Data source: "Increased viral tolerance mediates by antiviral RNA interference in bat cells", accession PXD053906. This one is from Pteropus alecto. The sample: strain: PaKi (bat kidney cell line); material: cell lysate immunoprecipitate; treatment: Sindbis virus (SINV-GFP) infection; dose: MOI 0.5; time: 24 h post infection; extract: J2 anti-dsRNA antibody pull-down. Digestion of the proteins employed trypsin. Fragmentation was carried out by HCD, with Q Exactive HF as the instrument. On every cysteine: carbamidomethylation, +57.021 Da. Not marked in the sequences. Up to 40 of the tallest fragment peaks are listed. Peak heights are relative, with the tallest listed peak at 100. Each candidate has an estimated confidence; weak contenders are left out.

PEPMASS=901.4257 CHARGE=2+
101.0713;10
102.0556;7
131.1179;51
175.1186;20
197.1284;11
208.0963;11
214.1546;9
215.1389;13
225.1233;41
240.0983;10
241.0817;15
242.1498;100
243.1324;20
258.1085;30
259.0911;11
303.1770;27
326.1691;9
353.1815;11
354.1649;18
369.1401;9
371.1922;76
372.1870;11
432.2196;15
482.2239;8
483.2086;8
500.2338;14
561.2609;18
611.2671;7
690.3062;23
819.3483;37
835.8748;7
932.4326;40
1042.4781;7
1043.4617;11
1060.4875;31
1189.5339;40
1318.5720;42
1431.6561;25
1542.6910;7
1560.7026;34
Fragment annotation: 175.1186 (y(1) +R), 303.1770 (y(3) +GA), 432.2196 (y(4) +E), 561.2609 (y(5) +E), 690.3062 (y(6) +E), 819.3483 (y(7) +E), 932.4326 (y(8) +L), 1060.4875 (y(9) +Q), 1189.5339 (y(10) +E), 1318.5720 (y(11) +E), 1431.6561 (y(12) +L), 1560.7026 (y(13) +E), 242.1498 (b(2) +IQ), 371.1922 (b(3) +E), 1042.4781 (y(9)-18), 1043.4617 (y(9)-17), 1542.6910 (y(13)-18), 835.8748 (y(14)-18^2+), 225.1233 (b(2)-17), 353.1815 (b(3)-18), 354.1649 (b(3)-17), 214.1546 (a(2)), 215.1389 (EL-28 internal), 240.0983 (QE-18 internal), 241.0817 (EE-18 internal), 243.1324 (EL internal), 258.1085 (QE internal), 259.0911 (EE internal), 500.2338 (QELE internal), 101.0713 (Imm-Q), 102.0556 (Imm-E)
Candidates: {"IQELEEQLEEEEGAR": "firm, 99%"}
Mods: none | Molecular formula: C74H120N20O32 | Monoisotopic mass: 1800.8378 Da | Error: -0.5 ppm | Explained intensity: 86% | Backbone bonds with an ion: 12 of 14 | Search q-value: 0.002 | Cleavage: one end was not made by the enzyme